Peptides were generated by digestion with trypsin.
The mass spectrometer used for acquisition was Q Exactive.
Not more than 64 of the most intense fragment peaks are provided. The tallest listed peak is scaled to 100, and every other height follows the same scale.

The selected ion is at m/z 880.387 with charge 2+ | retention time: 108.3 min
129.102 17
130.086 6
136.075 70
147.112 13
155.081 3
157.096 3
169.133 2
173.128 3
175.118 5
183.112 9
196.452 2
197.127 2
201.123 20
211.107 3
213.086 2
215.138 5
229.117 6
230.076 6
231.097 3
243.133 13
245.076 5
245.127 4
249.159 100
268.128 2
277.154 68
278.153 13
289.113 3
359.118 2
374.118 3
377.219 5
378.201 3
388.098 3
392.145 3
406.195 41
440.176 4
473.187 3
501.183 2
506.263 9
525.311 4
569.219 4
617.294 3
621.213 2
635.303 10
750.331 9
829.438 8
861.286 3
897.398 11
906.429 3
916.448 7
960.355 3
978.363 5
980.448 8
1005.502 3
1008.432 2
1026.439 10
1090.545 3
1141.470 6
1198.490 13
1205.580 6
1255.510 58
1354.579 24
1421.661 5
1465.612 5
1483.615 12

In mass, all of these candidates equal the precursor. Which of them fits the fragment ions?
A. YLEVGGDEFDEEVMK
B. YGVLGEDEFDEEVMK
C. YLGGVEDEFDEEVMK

(A)
Ion matches (b and y): 15 for A, 9 for B and 11 for C.

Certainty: firm
Labelled peaks:
147.112 y1
278.153 y2
377.219 y3
506.263 y4
635.303 y5
750.331 y6
897.398 y7
1026.439 y8
1141.470 y9
1198.490 y10
1255.510 y11
1354.579 y12
1483.615 y13
277.154 b2
406.195 b3
129.102 y1-18
130.086 y1-17
617.294 y5-18
1008.432 y8-18
1465.612 y13-18
249.159 a2
378.201 a3
157.096 internal VG
201.123 internal EV-28
211.107 internal EV-18
215.138 internal LE-28
229.117 internal EV
230.076 internal GGD
243.133 internal LE
245.076 internal DE
359.118 internal GGDE
374.118 internal DEE
392.145 internal DEF
473.187 internal DEEV
136.075 immonium Y